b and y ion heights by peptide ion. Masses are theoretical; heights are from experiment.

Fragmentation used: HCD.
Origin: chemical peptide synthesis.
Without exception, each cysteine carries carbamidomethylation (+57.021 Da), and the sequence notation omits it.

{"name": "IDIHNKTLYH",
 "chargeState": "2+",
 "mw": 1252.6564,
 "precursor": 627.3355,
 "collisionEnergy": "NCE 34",
 "mz": [156.0768, 229.1183, 319.1401, 388.2085, 432.2242, 456.7379, 479.2613, 513.2800, 533.2719, 570.7935, 593.3042, 661.3668, 721.3992, 775.4097, 822.4468, 912.4686, 935.5309, 1025.5527, 1098.5942, 1140.5796],
 "rel": [100, 9, 21, 2, 3, 26, 10, 16, 5, 11, 7, 6, 3, 18, 4, 8, 5, 1, 6, 2],
 "ion": ["y1", "b2", "y2", "y6^2", "y3", "y7^2", "b4", "y8^2", "y4", "y9^2", "b5", "y5", "b6", "y6", "b7", "y7", "b8", "y8", "b9", "y9"]}

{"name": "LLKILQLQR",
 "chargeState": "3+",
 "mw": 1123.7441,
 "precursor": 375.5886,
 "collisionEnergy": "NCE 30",
 "mz": [175.1190, 227.1754, 303.1775, 355.2704, 416.2616, 449.7953, 468.3544, 506.3373, 544.3202, 581.4385, 657.4042, 770.4883, 898.5833],
 "rel": [50, 10, 33, 27, 75, 34, 19, 12, 48, 4, 94, 100, 3],
 "ion": ["y1", "b2", "y2", "b3", "y3", "y7^2", "b4", "y8^2", "y4", "b5", "y5", "y6", "y7"]}

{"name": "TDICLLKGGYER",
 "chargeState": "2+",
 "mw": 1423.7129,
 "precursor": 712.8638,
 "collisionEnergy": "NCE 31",
 "mz": [175.1190, 217.0819, 304.1616, 330.1660, 468.2691, 490.1966, 524.2463, 548.2844, 581.2678, 603.2807, 604.8264, 662.3399, 709.3628, 716.3647, 822.4468, 901.4811, 935.5309, 1095.5615, 1208.6456],
 "rel": [25, 26, 2, 23, 3, 34, 8, 34, 100, 23, 71, 13, 82, 3, 77, 2, 48, 56, 10],
 "ion": ["y1", "b2", "y2", "b3", "y8^2", "b4", "y4", "y9^2", "y5", "b5", "y10^2", "y11^2", "y6", "b6", "y7", "b8", "y8", "y9", "y10"]}

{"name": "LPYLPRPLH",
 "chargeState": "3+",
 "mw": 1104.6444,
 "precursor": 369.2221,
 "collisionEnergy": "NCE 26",
 "mz": [156.0768, 211.1441, 310.1874, 366.2136, 366.7294, 374.2074, 419.2527, 448.2610, 496.7874, 619.3674, 732.4515, 837.4981, 895.5148],
 "rel": [37, 6, 29, 6, 26, 26, 6, 34, 100, 83, 29, 9, 17],
 "ion": ["y1", "b2", "y5^2", "y3", "y6^2", "b3", "b7^2", "y7^2", "y8^2", "y5", "y6", "b7", "y7"]}

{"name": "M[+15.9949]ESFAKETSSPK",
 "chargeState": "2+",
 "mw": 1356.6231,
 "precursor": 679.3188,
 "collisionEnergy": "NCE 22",
 "mz": [147.1128, 244.1656, 277.0853, 331.1976, 364.1173, 418.2296, 511.1857, 519.2773, 541.2798, 582.2228, 605.8011, 648.3199, 710.3178, 776.4149, 839.3604, 847.4520, 940.4081, 994.5204, 1027.4401, 1081.5524, 1114.4722],
 "rel": [5, 97, 66, 19, 22, 10, 9, 29, 100, 21, 9, 46, 10, 36, 21, 41, 5, 31, 7, 47, 34],
 "ion": ["y1", "y2", "b2", "y3", "b3", "y4", "b4", "y5", "y10^2", "b5", "y11^2", "y6", "b6", "y7", "b7", "y8", "b8", "y9", "b9", "y10", "b10"]}